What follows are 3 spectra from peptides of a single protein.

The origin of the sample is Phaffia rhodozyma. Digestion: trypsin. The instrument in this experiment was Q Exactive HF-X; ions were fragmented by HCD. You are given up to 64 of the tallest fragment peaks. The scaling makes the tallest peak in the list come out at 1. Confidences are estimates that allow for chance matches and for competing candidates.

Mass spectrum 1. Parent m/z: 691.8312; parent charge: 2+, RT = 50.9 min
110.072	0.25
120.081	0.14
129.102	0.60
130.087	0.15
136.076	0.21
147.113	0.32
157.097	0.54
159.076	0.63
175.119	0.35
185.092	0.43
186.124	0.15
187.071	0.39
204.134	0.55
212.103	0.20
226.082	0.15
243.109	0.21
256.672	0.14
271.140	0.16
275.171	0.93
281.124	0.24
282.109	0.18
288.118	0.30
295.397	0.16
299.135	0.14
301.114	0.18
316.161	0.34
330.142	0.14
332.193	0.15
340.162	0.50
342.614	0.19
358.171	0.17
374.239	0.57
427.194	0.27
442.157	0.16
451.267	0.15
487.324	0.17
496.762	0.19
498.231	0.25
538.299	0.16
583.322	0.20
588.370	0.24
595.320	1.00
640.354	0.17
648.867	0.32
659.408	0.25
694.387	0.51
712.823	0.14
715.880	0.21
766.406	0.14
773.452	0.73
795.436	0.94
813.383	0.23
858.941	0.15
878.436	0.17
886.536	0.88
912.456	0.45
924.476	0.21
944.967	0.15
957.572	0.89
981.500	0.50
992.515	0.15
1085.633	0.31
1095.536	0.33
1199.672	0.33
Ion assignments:
* 175.119 = y1 +R
* 451.267 = y3 +YL
* 538.299 = y4 +S
* 595.320 = y5 +G
* 694.387 = y6 +V
* 795.436 = y7 +T
* 924.476 = y8 +E
* 981.500 = y9 +G
* 1095.536 = y10 +N
* 159.076 = b2 +TG
* 288.118 = b3 +E
* 442.157 = b5-NH3
* 301.114 = int(GEN)
* 136.076 = imm(Y)
Interpretation: TGENGETVGSYLR
Confidence: 0.99
Probable second peptide in the scan: SPNQALNATIVAGK/2 at m/z 692.38, with y1 147.113, b2 185.092, y2 204.134, y3 275.171, b3 299.135, y4 374.239, b4 427.194, y5 487.324, b5 498.231, y6 588.370, y7 659.408, y8 773.452, y9 886.536, y10 957.572, y11 1085.633, y12 1199.672

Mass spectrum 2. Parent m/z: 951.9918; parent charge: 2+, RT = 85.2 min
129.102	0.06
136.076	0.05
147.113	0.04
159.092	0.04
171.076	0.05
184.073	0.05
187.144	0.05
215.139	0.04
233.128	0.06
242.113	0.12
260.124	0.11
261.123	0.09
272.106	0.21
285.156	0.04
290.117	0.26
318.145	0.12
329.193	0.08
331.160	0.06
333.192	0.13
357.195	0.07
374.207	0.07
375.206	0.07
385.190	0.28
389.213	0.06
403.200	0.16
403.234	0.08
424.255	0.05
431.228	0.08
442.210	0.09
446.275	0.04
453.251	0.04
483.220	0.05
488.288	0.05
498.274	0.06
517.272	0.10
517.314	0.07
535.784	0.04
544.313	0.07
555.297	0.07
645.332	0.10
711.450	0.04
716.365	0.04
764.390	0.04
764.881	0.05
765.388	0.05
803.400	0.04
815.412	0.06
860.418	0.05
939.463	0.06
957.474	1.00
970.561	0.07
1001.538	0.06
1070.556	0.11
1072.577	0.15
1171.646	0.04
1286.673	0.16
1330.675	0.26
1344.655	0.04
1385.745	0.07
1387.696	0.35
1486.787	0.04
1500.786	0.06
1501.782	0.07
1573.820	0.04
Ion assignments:
* 147.113 = y1 +K
* 389.213 = y5
* 517.272 = y7 +GA
* 645.332 = y9 +GA
* 716.365 = y10 +A
* 803.400 = y11 +S
* 860.418 = y12 +G
* 957.474 = y13 +P
* 1070.556 = y14 +L
* 535.784 = y14^2
* 1330.675 = y16 +PY
* 1387.696 = y17 +G
* 1500.786 = y18 +L
* 290.117 = b3 +GMT
* 403.200 = b4 +I
* 129.102 = y1-H2O
* 939.463 = y13-H2O
* 272.106 = b3-H2O
* 385.190 = b4-H2O
* 498.274 = b5-H2O
* 555.297 = b6-H2O
* 815.412 = b8-H2O
* 375.206 = a4
* 187.144 = int(TI-CO)
* 215.139 = int(TI)
* 233.128 = int(PY-CO)
* 242.113 = int(PGS)
* 261.123 = int(PY)
* 318.145 = int(GPY)
* 374.207 = int(PYL)
* 431.228 = int(LGPY)
* 136.076 = imm(Y)
* 1501.782 = y18 M+1
Interpretation: GMTILGPYLPGSAGAGAGGAGK
Confidence: 0.99

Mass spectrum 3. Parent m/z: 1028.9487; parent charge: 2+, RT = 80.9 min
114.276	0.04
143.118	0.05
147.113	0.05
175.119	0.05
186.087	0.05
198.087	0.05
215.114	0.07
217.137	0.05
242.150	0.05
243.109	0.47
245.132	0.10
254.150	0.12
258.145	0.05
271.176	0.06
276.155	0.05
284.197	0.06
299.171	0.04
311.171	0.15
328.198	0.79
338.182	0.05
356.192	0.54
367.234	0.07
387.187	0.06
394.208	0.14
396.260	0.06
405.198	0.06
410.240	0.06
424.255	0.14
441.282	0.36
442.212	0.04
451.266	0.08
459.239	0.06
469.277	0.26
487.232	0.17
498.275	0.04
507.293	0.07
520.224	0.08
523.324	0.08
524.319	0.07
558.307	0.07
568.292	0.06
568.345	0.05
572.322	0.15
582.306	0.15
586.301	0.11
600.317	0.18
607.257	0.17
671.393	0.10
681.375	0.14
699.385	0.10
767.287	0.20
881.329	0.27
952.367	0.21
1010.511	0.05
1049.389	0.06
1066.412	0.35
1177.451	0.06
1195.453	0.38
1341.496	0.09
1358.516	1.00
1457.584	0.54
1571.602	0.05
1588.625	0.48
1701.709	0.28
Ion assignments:
* 147.113 = y1 +K
* 276.155 = y2 +E
* 405.198 = y3 +E
* 520.224 = y4 +D
* 607.257 = y5 +S
* 767.287 = y6 +C[Carbamidomethyl]
* 881.329 = y7 +N
* 952.367 = y8 +A
* 1066.412 = y9 +N
* 1195.453 = y10 +E
* 1358.516 = y11 +Y
* 1457.584 = y12 +V
* 1588.625 = y13 +M
* 1701.709 = y14 +L
* 186.087 = b3 +GGA
* 243.109 = b4 +G
* 356.192 = b5 +I
* 469.277 = b6 +L
* 600.317 = b7 +M
* 699.385 = b8 +V
* 258.145 = y2-H2O
* 387.187 = y3-H2O
* 1049.389 = y9-NH3
* 1177.451 = y10-H2O
* 1341.496 = y11-NH3
* 1571.602 = y13-NH3
* 338.182 = b5-H2O
* 451.266 = b6-H2O
* 582.306 = b7-H2O
* 681.375 = b8-H2O
* 215.114 = a4
* 328.198 = a5
* 441.282 = a6
* 572.322 = a7
* 671.393 = a8
* 217.137 = int(LM-CO)
* 242.150 = int(AGI)
* 245.132 = int(LM)
* 284.197 = int(GIL)
* 299.171 = int(GAGI)
Interpretation: GGAGILMVYENANC[Carbamidomethyl]SDEEK
Confidence: 0.99

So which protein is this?
26S proteasome regulatory subunit RPN2 (A0A0F7SWE1).

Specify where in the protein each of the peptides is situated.
GMTILGPYLPGSAGAGAGGAGK (437-458), TGENGETVGSYLR (482-494), GGAGILMVYENANCSDEEK (990-1008).

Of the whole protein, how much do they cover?
54 of 1075 residues; coverage 5%.